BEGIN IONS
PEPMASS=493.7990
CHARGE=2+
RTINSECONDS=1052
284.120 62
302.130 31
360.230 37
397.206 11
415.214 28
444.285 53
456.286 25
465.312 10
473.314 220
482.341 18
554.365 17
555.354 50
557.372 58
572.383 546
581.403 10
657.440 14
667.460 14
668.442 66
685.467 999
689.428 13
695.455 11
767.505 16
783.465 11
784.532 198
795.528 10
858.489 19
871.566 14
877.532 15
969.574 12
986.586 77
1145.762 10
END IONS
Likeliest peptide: DSVLVVKAR [confident, 99%]
Mods: none
Chemical formula: C43H79N13O13
Monoisotopic mass: 985.5920 Da
Matched intensity: 88%
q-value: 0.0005
Source protein: Prostaglandin F2 receptor negative regulator (PTGFRN, Q9P2B2)
Residues: 547-555
Residues whose order the peaks leave open: V6-R9
Annotated peaks:
m/z 284.120: b3-H2O
m/z 302.130: b3
m/z 397.206: b4-H2O
m/z 415.214: b4
m/z 456.286: y4-NH3
m/z 473.314: y4
m/z 555.354: y5-NH3
m/z 572.383: y5
m/z 668.442: y6-NH3
m/z 685.467: y6
m/z 767.505: y7-NH3
m/z 784.532: y7
m/z 871.566: y8
m/z 986.586: p

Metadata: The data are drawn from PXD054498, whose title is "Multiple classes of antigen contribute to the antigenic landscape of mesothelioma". The sample was taken from Homo sapiens. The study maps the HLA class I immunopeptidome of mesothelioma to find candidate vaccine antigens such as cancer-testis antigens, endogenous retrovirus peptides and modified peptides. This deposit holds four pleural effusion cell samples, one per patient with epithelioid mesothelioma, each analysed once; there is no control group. Experimental condition: material: pleural effusion cells; clinical group: epithelioid malignant pleural mesothelioma; extract: HLA class I peptides (W6/32 immunoprecipitation). No protease was added before measurement. Analysis was carried out on Bruker Daltonics timsTOF series.